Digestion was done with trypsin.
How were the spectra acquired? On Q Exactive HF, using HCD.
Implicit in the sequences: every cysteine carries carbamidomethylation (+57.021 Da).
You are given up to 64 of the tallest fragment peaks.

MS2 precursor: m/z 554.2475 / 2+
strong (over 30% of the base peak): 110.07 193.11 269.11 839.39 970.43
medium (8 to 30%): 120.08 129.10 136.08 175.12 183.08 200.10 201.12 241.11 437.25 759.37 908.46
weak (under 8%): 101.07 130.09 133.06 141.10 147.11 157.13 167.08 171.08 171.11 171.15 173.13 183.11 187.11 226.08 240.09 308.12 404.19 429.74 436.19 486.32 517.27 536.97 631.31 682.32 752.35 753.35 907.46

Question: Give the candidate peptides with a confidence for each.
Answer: HMSAEDVYR
Confidence: 0.99

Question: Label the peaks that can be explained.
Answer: 110.07 [H immonium], 136.08 [Y immonium], 175.12 [y1], 241.11 [a2], 269.11 [b2], 437.25 [y3], 752.35 [y6], 839.39 [y7], 970.43 [y8]

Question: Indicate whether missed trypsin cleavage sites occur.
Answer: None present.